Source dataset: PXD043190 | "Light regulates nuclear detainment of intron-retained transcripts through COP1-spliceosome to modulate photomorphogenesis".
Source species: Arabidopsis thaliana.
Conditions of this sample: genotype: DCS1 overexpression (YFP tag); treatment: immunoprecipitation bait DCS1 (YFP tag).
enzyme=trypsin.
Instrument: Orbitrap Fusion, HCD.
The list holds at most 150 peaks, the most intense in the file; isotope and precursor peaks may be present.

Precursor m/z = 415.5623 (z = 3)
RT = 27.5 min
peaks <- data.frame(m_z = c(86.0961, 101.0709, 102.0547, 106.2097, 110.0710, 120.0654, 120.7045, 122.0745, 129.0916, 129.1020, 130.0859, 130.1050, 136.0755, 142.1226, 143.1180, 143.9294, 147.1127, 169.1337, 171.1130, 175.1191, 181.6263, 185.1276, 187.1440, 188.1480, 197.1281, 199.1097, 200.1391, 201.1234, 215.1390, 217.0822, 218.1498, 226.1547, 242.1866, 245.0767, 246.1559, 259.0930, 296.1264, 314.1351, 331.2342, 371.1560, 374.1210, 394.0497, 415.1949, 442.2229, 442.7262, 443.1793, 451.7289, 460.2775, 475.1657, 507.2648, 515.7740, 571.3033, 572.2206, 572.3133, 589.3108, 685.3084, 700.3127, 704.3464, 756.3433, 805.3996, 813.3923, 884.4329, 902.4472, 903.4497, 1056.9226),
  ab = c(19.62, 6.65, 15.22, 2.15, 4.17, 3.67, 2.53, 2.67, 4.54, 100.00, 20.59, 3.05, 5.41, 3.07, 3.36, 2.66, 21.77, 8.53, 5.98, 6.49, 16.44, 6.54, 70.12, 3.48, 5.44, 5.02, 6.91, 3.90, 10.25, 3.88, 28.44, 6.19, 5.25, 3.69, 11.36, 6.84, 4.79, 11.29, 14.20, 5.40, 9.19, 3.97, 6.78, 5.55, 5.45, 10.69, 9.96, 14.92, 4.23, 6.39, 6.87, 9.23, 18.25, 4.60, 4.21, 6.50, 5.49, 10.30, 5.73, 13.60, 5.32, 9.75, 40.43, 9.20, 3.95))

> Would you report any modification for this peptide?
No modifications to list.

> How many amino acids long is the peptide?
Number of residues: 11.

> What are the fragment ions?
147.1127 -> y_1, 218.1498 -> y_2, 331.2342 -> y_3, 460.2775 -> y_4, 704.3464 -> y_6, 805.3996 -> y_7, 902.4472 -> y_8, 451.7289 -> y_8^2, 515.7740 -> y_9^2, 215.1390 -> b_2, 129.1020 -> y_1-H2O, 130.0859 -> y_1-NH3, 200.1391 -> y_2-H2O, 201.1234 -> y_2-NH3, 571.3033 -> y_5-H2O, 884.4329 -> y_8-H2O, 507.2648 -> y_9-NH3^2, 197.1281 -> b_2-H2O, 187.1440 -> a_2, 171.1130 -> internal PT-CO, 185.1276 -> internal IA, 199.1097 -> internal PT, 217.0822 -> internal TD, 226.1547 -> internal KP, 242.1866 -> internal LK, 245.0767 -> internal DE, 259.0930 -> internal EE, 296.1264 -> internal PTD-H2O, 314.1351 -> internal PTD, 374.1210 -> internal DEE, 443.1793 -> internal PTDE, 475.1657 -> internal TDEE, 572.2206 -> internal PTDEE, 685.3084 -> internal PTDEEI, 86.0961 -> Imm-L/I, 102.0547 -> Imm-E, 130.1050 -> y_1-H2O 13C, 188.1480 -> a_2 13C, 903.4497 -> y_8 13C

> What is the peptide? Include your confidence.
* TLKPTDEEIAK: almost certain

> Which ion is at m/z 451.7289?
At m/z 451.7289: y_8^2, corresponding to the last 8 residues (PTDEEIAK), charge 2+.

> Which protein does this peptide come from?
Diacylglycerol O-acyltransferase 2 (DGAT2, Q9ASU1), residues 275 to 285; number of other genes with the same peptide: 1.